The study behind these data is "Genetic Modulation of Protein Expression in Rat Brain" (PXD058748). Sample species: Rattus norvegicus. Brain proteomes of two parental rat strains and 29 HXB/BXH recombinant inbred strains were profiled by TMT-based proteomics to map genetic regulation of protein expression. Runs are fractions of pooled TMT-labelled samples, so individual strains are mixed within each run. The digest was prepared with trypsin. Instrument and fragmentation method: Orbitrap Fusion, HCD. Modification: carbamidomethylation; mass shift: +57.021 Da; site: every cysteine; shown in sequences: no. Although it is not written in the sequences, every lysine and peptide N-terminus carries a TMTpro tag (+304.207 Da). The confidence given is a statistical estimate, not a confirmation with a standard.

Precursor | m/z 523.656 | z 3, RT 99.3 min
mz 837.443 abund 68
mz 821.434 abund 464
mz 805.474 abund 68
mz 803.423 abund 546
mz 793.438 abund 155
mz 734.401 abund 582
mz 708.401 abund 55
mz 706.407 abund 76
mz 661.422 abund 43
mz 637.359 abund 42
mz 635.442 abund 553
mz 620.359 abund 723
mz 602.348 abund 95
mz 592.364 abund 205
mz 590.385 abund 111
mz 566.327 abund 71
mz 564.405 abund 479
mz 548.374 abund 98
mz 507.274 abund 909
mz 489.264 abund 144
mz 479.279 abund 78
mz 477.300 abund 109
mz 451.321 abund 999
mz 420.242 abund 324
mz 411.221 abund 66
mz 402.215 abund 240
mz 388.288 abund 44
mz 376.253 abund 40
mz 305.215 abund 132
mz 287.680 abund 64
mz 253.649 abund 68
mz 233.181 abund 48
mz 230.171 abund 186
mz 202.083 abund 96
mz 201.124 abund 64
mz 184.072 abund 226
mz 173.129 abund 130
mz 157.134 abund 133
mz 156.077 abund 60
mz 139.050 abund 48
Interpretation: DSLNSIALK
Reliability: very strong
Modified residues: only the fixed ones
Elemental formula: C57[13C]14H123N13[15N]4O21
Monoisotopic mass: 1567.9431 Da
Bonds covered: 8 of 8
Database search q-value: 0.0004
Measured neutral mass: 1567.946 Da
Order not shown by the fragments: none
Interpreted peaks: y1 (451.32), y2 (564.41), y3 (635.44), b1 (420.24), b2 (507.27), b3 (620.36), b4 (734.40), b5 (821.43), b2-18 (489.26), b3-18 (602.35), b5-18 (803.42), a2 (479.28), a3 (592.36), a4 (706.41), a5 (793.44), internal SL-28 (173.13), internal NS-18 (184.07), internal SL (201.12), internal NS (202.08), tag ion (305.22)